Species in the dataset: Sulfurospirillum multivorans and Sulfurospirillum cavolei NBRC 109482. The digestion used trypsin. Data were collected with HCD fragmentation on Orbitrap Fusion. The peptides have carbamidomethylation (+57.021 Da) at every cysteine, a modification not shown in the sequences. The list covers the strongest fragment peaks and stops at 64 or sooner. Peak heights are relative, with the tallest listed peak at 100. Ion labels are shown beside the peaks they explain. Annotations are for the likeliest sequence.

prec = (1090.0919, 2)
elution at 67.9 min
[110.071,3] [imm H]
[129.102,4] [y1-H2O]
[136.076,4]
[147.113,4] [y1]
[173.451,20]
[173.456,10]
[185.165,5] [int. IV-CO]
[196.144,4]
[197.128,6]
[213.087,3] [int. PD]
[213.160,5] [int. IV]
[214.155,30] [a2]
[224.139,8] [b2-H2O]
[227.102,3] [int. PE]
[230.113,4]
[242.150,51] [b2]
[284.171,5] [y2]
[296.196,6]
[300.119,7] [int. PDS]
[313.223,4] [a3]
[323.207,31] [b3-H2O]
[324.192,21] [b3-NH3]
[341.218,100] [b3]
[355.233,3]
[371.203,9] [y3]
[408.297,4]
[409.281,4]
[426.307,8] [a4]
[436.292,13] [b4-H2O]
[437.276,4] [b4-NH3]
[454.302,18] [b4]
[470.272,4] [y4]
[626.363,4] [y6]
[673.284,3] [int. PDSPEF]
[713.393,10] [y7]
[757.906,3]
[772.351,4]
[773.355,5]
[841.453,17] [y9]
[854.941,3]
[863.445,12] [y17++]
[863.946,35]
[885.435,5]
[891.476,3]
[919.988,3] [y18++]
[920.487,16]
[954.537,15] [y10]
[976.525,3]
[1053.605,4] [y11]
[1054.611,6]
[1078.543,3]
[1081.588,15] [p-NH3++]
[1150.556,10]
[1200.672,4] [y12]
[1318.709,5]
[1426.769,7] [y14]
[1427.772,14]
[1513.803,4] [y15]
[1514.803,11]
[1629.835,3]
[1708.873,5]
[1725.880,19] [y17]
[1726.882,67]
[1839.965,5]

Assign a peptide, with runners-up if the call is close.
{"QIVIPDSPEFVLGASGVVSHK": 0.99}

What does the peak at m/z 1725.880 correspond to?
The signal at m/z 1725.880 corresponds to y17, namely the last 17 residues (PDSPEFVLGASGVVSHK), charge 1+.